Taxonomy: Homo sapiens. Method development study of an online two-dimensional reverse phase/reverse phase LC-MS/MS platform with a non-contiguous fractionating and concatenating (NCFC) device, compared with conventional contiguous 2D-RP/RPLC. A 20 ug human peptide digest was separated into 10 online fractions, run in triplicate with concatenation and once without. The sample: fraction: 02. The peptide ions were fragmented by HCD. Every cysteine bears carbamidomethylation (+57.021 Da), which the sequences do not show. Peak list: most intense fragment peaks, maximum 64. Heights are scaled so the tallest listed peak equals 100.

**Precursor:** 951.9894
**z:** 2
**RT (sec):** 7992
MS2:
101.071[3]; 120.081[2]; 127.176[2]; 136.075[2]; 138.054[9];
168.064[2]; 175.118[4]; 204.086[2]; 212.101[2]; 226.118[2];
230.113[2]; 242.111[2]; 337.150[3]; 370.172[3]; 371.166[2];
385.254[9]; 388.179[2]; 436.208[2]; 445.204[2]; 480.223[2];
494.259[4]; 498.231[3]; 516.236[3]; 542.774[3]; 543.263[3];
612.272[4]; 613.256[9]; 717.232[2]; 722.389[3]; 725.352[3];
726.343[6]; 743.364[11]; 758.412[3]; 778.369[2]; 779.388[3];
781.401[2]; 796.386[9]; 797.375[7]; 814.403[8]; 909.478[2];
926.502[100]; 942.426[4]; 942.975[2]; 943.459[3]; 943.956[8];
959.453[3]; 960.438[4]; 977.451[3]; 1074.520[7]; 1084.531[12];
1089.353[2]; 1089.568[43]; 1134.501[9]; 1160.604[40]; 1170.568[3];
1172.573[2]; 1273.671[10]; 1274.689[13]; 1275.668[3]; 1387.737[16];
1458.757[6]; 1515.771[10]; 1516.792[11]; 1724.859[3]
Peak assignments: 175.118 (y1), 385.254 (y3), 758.412 (y7), 926.502 (y9), 1089.568 (y10), 1160.604 (y11), 1273.671 (y12), 1387.737 (y13), 1458.757 (y14), 1515.771 (y15), 388.179 (b4), 445.204 (b5), 516.236 (b6), 743.364 (b8), 814.403 (b9), 977.451 (b10), 1074.520 (b11), 909.478 (y9-NH3), 242.111 (b3-H2O), 370.172 (b4-H2O), 498.231 (b6-H2O), 612.272 (b7-H2O), 613.256 (b7-NH3), 725.352 (b8-H2O), 726.343 (b8-NH3), 796.386 (b9-H2O), 797.375 (b9-NH3), 959.453 (b10-H2O), 960.438 (b10-NH3), 942.975 (prec-H2O(2+)), 943.459 (prec-NH3(2+)), 212.101 (internal TQ-H2O), 226.118 (internal QP), 230.113 (internal TQ), 371.166 (internal QGAN), 101.071 (Q immonium), 136.075 (Y immonium)
Sequences that fit: {"TGTQGANLAYPAGSTQPIR": 0.99}
Elemental formula: C81H131N25O28; Monoisotopic mass: 1901.9595 Da; Error: +2.5 ppm; From protein: Basement membrane-specific heparan sulfate proteoglycan core protein (HSPG2, P98160); Taxon: Homo sapiens; Order not fixed by the main ion series: T1-Q4, G13-Q16, P17-I18